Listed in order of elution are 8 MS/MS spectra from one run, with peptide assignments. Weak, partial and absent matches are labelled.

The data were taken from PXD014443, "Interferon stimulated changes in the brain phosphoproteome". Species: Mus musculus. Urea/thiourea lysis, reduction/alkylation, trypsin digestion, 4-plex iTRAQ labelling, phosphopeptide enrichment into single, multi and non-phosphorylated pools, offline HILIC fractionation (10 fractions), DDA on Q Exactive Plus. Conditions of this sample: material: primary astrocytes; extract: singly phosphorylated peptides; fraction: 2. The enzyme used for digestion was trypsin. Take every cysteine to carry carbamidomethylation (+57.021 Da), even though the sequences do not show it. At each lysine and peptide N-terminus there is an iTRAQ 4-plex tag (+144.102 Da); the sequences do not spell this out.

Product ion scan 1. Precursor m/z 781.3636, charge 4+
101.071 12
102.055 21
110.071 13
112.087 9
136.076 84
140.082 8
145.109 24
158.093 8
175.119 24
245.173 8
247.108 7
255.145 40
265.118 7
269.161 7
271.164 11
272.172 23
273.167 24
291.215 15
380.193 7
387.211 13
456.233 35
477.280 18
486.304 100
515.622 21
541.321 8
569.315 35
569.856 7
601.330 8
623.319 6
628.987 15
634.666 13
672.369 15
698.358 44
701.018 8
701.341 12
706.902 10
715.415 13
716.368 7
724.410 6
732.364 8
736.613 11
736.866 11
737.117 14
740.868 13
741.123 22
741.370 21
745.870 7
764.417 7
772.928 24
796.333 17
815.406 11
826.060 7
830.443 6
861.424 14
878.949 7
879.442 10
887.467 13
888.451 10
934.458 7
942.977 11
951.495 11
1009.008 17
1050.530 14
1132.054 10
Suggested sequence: QNS[Phospho]LEYM[Oxidation]DQNDDRLKSEADTLPR
Probability correct: 0.99
Could also be: none
Fragment matches:
101.071 12 Q immonium
102.055 21 E immonium
110.071 13 ?
112.087 9 R-NH3 immonium
136.076 84 Y immonium
140.082 8 ?
145.109 24 tag ion
158.093 8 y1-NH3
175.119 24 y1
245.173 8 a1
247.108 7 ?
255.145 40 y2-NH3
265.118 7 ?
269.161 7 ?
271.164 11 ?
272.172 23 y2
273.167 24 b1
291.215 15 ?
380.193 7 ?
387.211 13 b2
456.233 35 b3-H3PO4
477.280 18 y11+++
486.304 100 y4
515.622 21 y12+++
541.321 8 ?
569.315 35 b4-H3PO4
569.856 7 ?
601.330 8 y5
623.319 6 ?
628.987 15 ?
634.666 13 y15+++
672.369 15 y6
698.358 44 b5-H3PO4
701.018 8 ?
701.341 12 ?
706.902 10 y11-NH3++
715.415 13 y11++
716.368 7 ?
724.410 6 ?
732.364 8 ?
736.613 11 ?
736.866 11 ?
737.117 14 ?
740.868 13 ?
741.123 22 ?
741.370 21 ?
745.870 7 ?
764.417 7 y12-NH3++
772.928 24 y12++
796.333 17 b5
815.406 11 ?
826.060 7 ?
830.443 6 y13++
861.424 14 b6-H3PO4
878.949 7 y14-NH3++
879.442 10 ?
887.467 13 y14++
888.451 10 ?
934.458 7 ?
942.977 11 y15-NH3++
951.495 11 y15++
1009.008 17 y16++
1050.530 14 ?
1132.054 10 ?

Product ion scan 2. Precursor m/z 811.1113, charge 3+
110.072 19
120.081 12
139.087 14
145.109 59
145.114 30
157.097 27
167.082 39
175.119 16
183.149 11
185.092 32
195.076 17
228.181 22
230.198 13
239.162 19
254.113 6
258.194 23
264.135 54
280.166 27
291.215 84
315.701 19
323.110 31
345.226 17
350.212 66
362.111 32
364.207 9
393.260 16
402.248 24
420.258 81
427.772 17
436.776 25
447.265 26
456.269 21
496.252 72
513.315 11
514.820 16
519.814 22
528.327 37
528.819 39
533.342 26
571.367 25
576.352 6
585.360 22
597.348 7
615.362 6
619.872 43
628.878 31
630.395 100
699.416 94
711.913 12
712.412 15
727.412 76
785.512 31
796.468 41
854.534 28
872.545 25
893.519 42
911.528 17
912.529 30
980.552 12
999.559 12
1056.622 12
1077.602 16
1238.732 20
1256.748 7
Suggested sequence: LSPAKSPSLSPSPPS[Phospho]PIEK
Probability correct: 0.85
Could also be: LSPAKSPSLSPS[Phospho]PPSPIEK, 0.10
Positional isomers that this scan does not fully resolve.
Fragment matches, assuming the first:
110.072 19 ?
120.081 12 ?
139.087 14 ?
145.109 59 tag ion
145.114 30 ?
157.097 27 int. SP-CO
167.082 39 int. SP-H2O
175.119 16 ?
183.149 11 ?
185.092 32 int. SP
195.076 17 ?
228.181 22 ?
230.198 13 a1
239.162 19 ?
254.113 6 ?
258.194 23 b1
264.135 54 ?
280.166 27 ?
291.215 84 y1
315.701 19 y4++
323.110 31 ?
345.226 17 b2
350.212 66 y5-H3PO4++
362.111 32 int. PPS[Phospho]
364.207 9 ?
393.260 16 b5++
402.248 24 y2-H2O
420.258 81 y2
427.772 17 b6-H2O++
436.776 25 b6++
447.265 26 y7-H3PO4++
456.269 21 ?
496.252 72 y7++
513.315 11 b4
514.820 16 ?
519.814 22 b8-H2O++
528.327 37 int. SPAK
528.819 39 b8++
533.342 26 y3
571.367 25 ?
576.352 6 b9-H2O++
585.360 22 b9++
597.348 7 ?
615.362 6 ?
619.872 43 b10-H2O++
628.878 31 b10++
630.395 100 y4
699.416 94 y5-H3PO4
711.913 12 b12-H2O++
712.412 15 b12-NH3++
727.412 76 ?
785.512 31 b5
796.468 41 y6-H3PO4
854.534 28 b6-H2O
872.545 25 b6
893.519 42 y7-H3PO4
911.528 17 ?
912.529 30 ?
980.552 12 y8-H3PO4
999.559 12 ?
1056.622 12 b8
1077.602 16 y9-H3PO4
1238.732 20 b10-H2O
1256.748 7 b10

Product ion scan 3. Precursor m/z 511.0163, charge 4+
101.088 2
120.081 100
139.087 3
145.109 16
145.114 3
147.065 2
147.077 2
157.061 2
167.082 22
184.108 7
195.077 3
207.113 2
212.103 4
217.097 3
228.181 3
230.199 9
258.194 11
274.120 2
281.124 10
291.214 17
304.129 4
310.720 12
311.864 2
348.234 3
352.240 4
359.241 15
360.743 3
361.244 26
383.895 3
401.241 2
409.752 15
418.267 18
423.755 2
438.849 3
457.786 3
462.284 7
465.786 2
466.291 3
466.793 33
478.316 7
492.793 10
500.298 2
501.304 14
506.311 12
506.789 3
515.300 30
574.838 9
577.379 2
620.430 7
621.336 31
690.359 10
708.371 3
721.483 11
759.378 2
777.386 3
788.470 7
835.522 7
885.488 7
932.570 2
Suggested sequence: LTFDSSFS[Phospho]PNTGKK
Probability correct: 0.98
Could also be: none
Fragment matches:
101.088 2 ?
120.081 100 F immonium
139.087 3 ?
145.109 16 tag ion
145.114 3 ?
147.065 2 ?
147.077 2 ?
157.061 2 ?
167.082 22 ?
184.108 7 int. PN-CO
195.077 3 ?
207.113 2 ?
212.103 4 int. PN
217.097 3 ?
228.181 3 ?
230.199 9 a1
258.194 11 b1
274.120 2 ?
281.124 10 ?
291.214 17 y1
304.129 4 ?
310.720 12 y3++
311.864 2 ?
348.234 3 ?
352.240 4 y4-H2O++
359.241 15 b2
360.743 3 ?
361.244 26 y4++
383.895 3 ?
401.241 2 ?
409.752 15 y5-NH3++
418.267 18 y5++
423.755 2 ?
438.849 3 ?
457.786 3 y6-H2O++
462.284 7 ?
465.786 2 ?
466.291 3 ?
466.793 33 y6++
478.316 7 a3
492.793 10 ?
500.298 2 ?
501.304 14 y7-H3PO4++
506.311 12 b3
506.789 3 ?
515.300 30 ?
574.838 9 y8-H3PO4++
577.379 2 ?
620.430 7 y3
621.336 31 b4
690.359 10 b5-H2O
708.371 3 b5
721.483 11 y4
759.378 2 y11-H2O++
777.386 3 b6-H2O
788.470 7 ?
835.522 7 y5
885.488 7 ?
932.570 2 y6

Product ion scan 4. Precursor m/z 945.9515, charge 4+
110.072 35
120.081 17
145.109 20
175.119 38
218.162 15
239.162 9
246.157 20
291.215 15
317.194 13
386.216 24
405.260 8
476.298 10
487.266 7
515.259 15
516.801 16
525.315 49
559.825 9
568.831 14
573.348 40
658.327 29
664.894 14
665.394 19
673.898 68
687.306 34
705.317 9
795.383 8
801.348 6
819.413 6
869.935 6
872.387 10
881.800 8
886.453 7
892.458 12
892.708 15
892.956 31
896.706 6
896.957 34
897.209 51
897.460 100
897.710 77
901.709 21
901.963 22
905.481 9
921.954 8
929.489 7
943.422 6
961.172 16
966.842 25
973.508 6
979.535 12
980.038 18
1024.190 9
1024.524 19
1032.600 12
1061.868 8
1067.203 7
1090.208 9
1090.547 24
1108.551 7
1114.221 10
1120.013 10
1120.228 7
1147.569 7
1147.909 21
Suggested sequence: TAS[Phospho]EGDGGAAGGAGTAGGRPMSVAGS[Phospho]PLSPGPVRAPLSR
Probability correct: 0.55
Could also be: TAS[Phospho]EGDGGAAGGAGTAGGRPMSVAGSPLS[Phospho]PGPVRAPLSR, 0.25; TAS[Phospho]EGDGGAAGGAGTAGGRPMS[Phospho]VAGSPLSPGPVRAPLSR, 0.10
Positional isomers that this scan does not fully resolve.
Fragment matches, assuming the first:
110.072 35 ?
120.081 17 ?
145.109 20 tag ion
175.119 38 y1
218.162 15 a1
239.162 9 ?
246.157 20 b1
291.215 15 ?
317.194 13 b2
386.216 24 b3-H3PO4
405.260 8 ?
476.298 10 ?
487.266 7 ?
515.259 15 b4-H3PO4
516.801 16 y10-NH3++
525.315 49 y10++
559.825 9 y11-H2O++
568.831 14 y11++
573.348 40 ?
658.327 29 ?
664.894 14 y13-H2O++
665.394 19 y13-H2O++ isotope
673.898 68 y13++
687.306 34 b6-H3PO4
705.317 9 ?
795.383 8 ?
801.348 6 b8-H3PO4
819.413 6 ?
869.935 6 ?
872.387 10 b9-H3PO4
881.800 8 ?
886.453 7 ?
892.458 12 ?
892.708 15 ?
892.956 31 ?
896.706 6 ?
896.957 34 ?
897.209 51 ?
897.460 100 ?
897.710 77 ?
901.709 21 ?
901.963 22 ?
905.481 9 ?
921.954 8 ?
929.489 7 ?
943.422 6 b10-H3PO4
961.172 16 ?
966.842 25 ?
973.508 6 ?
979.535 12 y20-H3PO4++
980.038 18 y20-H3PO4++ isotope
1024.190 9 ?
1024.524 19 ?
1032.600 12 y10-NH3
1061.868 8 ?
1067.203 7 ?
1090.208 9 ?
1090.547 24 ?
1108.551 7 ?
1114.221 10 ?
1120.013 10 ?
1120.228 7 ?
1147.569 7 ?
1147.909 21 ?

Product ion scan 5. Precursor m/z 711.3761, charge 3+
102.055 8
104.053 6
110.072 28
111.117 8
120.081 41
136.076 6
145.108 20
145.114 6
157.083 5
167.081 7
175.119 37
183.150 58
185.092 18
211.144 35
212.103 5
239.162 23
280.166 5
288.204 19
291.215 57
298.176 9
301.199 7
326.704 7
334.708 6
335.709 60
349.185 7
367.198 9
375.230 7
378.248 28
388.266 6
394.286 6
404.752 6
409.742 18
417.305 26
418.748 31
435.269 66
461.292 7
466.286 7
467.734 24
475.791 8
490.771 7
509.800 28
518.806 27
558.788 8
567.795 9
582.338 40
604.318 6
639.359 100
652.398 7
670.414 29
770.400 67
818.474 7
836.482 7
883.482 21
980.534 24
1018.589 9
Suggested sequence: KPSS[Phospho]PSLSPLMGFGSK
Probability correct: 0.95
Could also be: none
Fragment matches:
102.055 8 ?
104.053 6 M immonium
110.072 28 ?
111.117 8 ?
120.081 41 F immonium
136.076 6 ?
145.108 20 tag ion
145.114 6 ?
157.083 5 ?
167.081 7 int. PS-H2O
175.119 37 ?
183.150 58 int. PL-CO
185.092 18 int. PS
211.144 35 int. PL
212.103 5 ?
239.162 23 ?
280.166 5 int. PSL-H2O
288.204 19 ?
291.215 57 y1
298.176 9 int. PSL
301.199 7 b3++
326.704 7 ?
334.708 6 ?
335.709 60 b4-H3PO4++
349.185 7 ?
367.198 9 ?
375.230 7 ?
378.248 28 y2
388.266 6 ?
394.286 6 ?
404.752 6 ?
409.742 18 ?
417.305 26 b1
418.748 31 ?
435.269 66 y3
461.292 7 ?
466.286 7 ?
467.734 24 b6-H2O++
475.791 8 ?
490.771 7 y8++
509.800 28 ?
518.806 27 ?
558.788 8 ?
567.795 9 b8-H2O++
582.338 40 y4
604.318 6 ?
639.359 100 y5
652.398 7 ?
670.414 29 b4-H3PO4
770.400 67 y6
818.474 7 ?
836.482 7 ?
883.482 21 y7
980.534 24 y8
1018.589 9 ?

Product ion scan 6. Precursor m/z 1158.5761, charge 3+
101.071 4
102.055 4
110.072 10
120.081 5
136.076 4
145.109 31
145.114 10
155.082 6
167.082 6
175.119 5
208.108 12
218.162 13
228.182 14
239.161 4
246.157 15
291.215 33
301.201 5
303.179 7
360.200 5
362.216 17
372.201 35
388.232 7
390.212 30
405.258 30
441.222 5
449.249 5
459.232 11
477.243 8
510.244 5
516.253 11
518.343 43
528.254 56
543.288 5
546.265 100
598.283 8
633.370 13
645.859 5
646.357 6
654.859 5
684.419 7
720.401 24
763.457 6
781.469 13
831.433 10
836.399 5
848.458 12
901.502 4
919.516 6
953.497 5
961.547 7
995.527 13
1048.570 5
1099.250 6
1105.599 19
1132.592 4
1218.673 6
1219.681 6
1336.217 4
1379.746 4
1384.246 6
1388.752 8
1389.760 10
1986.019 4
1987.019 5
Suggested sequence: TGSSS[Phospho]PPGGLSKPGSQLDSM[Oxidation]LGSLQSDLNK
Probability correct: 0.90
Could also be: none
Fragment matches:
101.071 4 Q immonium
102.055 4 ?
110.072 10 ?
120.081 5 ?
136.076 4 ?
145.109 31 tag ion
145.114 10 ?
155.082 6 int. PG
167.082 6 ?
175.119 5 ?
208.108 12 ?
218.162 13 a1
228.182 14 ?
239.161 4 ?
246.157 15 b1
291.215 33 y1
301.201 5 ?
303.179 7 b2
360.200 5 ?
362.216 17 a3
372.201 35 b3-H2O
388.232 7 y2-NH3
390.212 30 b3
405.258 30 y2
441.222 5 ?
449.249 5 a4
459.232 11 b4-H2O
477.243 8 b4
510.244 5 ?
516.253 11 ?
518.343 43 y3
528.254 56 ?
543.288 5 ?
546.265 100 b5-H3PO4
598.283 8 int. PGSQLD
633.370 13 y4
645.859 5 ?
646.357 6 ?
654.859 5 ?
684.419 7 int. PGGLSK
720.401 24 y5
763.457 6 ?
781.469 13 ?
831.433 10 y6-NH3
836.399 5 ?
848.458 12 y6
901.502 4 ?
919.516 6 ?
953.497 5 ?
961.547 7 y7
995.527 13 ?
1048.570 5 y8
1099.250 6 ?
1105.599 19 y9
1132.592 4 ?
1218.673 6 y10
1219.681 6 y10 isotope
1336.217 4 ?
1379.746 4 ?
1384.246 6 ?
1388.752 8 y12-CH4SO
1389.760 10 y12-CH4SO isotope
1986.019 4 y18-CH4SO
1987.019 5 y18-CH4SO isotope

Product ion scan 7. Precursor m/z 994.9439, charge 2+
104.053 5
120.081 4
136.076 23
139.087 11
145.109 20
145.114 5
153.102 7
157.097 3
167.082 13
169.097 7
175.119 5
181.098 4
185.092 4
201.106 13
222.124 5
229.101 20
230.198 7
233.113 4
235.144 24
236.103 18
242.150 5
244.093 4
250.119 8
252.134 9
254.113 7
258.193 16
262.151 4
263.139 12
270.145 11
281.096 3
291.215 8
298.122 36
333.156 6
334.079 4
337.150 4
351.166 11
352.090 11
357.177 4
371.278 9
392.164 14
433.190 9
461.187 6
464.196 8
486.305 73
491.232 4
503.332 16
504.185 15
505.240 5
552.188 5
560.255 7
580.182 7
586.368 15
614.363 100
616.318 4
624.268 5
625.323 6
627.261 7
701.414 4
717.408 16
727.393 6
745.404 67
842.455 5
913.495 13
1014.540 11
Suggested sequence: ILDQMPATPSS[Phospho]PMYVD
Probability correct: 0.90
Could also be: ILDQMPATPS[Phospho]SPMYVD, 0.10
Positional isomers that this scan does not fully resolve.
Fragment matches, assuming the first:
104.053 5 M immonium
120.081 4 ?
136.076 23 Y immonium
139.087 11 ?
145.109 20 tag ion
145.114 5 ?
153.102 7 ?
157.097 3 int. PS-CO
167.082 13 int. PS-H2O
169.097 7 int. PA
175.119 5 ?
181.098 4 ?
185.092 4 int. PS
201.106 13 int. MP-CO
222.124 5 ?
229.101 20 int. MP
230.198 7 a1
233.113 4 y2
235.144 24 int. YV-CO
236.103 18 ?
242.150 5 ?
244.093 4 int. DQ
250.119 8 ?
252.134 9 int. PAT-H2O
254.113 7 ?
258.193 16 b1
262.151 4 ?
263.139 12 int. YV
270.145 11 int. PAT
281.096 3 ?
291.215 8 ?
298.122 36 ?
333.156 6 ?
334.079 4 int. PSS[Phospho]-H2O
337.150 4 ?
351.166 11 ?
352.090 11 int. PSS[Phospho]
357.177 4 int. LDQ
371.278 9 b2
392.164 14 int. PMY
433.190 9 ?
461.187 6 ?
464.196 8 ?
486.305 73 b3
491.232 4 int. PMYV
503.332 16 ?
504.185 15 ?
505.240 5 ?
552.188 5 ?
560.255 7 ?
580.182 7 int. PSS[Phospho]PM
586.368 15 a4
614.363 100 b4
616.318 4 ?
624.268 5 y5
625.323 6 ?
627.261 7 ?
701.414 4 ?
717.408 16 a5
727.393 6 b5-H2O
745.404 67 b5
842.455 5 b6
913.495 13 b7
1014.540 11 b8

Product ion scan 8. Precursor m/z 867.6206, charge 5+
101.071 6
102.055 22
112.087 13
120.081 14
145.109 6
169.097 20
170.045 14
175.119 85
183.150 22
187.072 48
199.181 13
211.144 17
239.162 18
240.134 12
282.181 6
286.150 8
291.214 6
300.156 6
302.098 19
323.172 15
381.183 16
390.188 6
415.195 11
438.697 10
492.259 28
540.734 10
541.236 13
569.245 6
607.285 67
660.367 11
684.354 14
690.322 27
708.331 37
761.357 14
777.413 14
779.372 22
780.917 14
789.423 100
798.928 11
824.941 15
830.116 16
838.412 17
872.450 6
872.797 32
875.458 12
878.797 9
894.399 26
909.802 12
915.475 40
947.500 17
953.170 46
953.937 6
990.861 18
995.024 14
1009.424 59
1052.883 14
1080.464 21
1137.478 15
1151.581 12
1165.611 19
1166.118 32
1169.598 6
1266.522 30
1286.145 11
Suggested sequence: AFEDTADDAGELIEERPPFPAATAPLAQPERGS[Phospho]LGSLDR
Probability correct: 0.80
Could also be: AFEDTADDAGELIEERPPFPAATAPLAQPERGSLGS[Phospho]LDR, 0.10
Positional isomers that this scan does not fully resolve.
Fragment matches, assuming the first:
101.071 6 Q immonium
102.055 22 E immonium
112.087 13 R-NH3 immonium
120.081 14 F immonium
145.109 6 tag ion
169.097 20 int. PA
170.045 14 ?
175.119 85 y1
183.150 22 int. PL-CO
187.072 48 int. AD
199.181 13 ?
211.144 17 int. PL
239.162 18 ?
240.134 12 int. PAA
282.181 6 int. APL
286.150 8 int. ER
291.214 6 ?
300.156 6 int. GEL
302.098 19 int. ADD
323.172 15 ?
381.183 16 ?
390.188 6 ?
415.195 11 int. EER
438.697 10 ?
492.259 28 b3
540.734 10 ?
541.236 13 ?
569.245 6 ?
607.285 67 b4
660.367 11 y6
684.354 14 y13-H3PO4++
690.322 27 b5-H2O
708.331 37 b5
761.357 14 b6-H2O
777.413 14 ?
779.372 22 b6
780.917 14 ?
789.423 100 y15-H3PO4++
798.928 11 ?
824.941 15 y16-H3PO4++
830.116 16 ?
838.412 17 y15++
872.450 6 ?
872.797 32 ?
875.458 12 y17-H3PO4++
878.797 9 ?
894.399 26 b7
909.802 12 ?
915.475 40 ?
947.500 17 ?
953.170 46 ?
953.937 6 b16++
990.861 18 ?
995.024 14 y20-H3PO4++
1009.424 59 b8
1052.883 14 ?
1080.464 21 b9
1137.478 15 b10
1151.581 12 ?
1165.611 19 y23-H3PO4++
1166.118 32 y23-H3PO4++ isotope
1169.598 6 ?
1266.522 30 b11
1286.145 11 ?